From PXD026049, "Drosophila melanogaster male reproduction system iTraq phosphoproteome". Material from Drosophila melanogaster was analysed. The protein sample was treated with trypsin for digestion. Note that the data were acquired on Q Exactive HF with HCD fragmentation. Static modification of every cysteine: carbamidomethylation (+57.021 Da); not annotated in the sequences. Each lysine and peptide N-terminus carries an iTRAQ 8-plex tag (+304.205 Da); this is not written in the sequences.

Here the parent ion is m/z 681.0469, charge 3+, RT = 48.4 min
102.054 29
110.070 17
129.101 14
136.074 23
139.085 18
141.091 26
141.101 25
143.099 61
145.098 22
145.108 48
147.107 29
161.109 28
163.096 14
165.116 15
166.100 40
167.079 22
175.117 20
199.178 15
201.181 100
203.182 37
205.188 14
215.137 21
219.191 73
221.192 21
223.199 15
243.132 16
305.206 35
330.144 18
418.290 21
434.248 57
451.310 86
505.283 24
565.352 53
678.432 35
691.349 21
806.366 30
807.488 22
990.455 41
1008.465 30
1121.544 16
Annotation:
  451.310 y(1)
  434.248 b(1)
  565.352 y(2)
  990.455 b(7)-H2O
  305.206 tag ion
  678.432 y(3)
  1008.465 b(7)
  806.366 b(5)
  102.054 imm(E)
  505.283 b(2)
  691.349 b(4)
  1121.544 b(8)
Proposed sequence: EAGEDTTLIELNK [99%]
Mods: only the fixed ones
Elemental formula: C74[13C]14H149N21[15N]2O31
Theoretical neutral mass: 2040.1200 Da
Precursor mass error: -0.6 ppm
Share of listed intensity explained: 37%
Taxon: Drosophila melanogaster
Observed mass: 2040.119 Da
Order taken from the database: G3-E4, I9-E10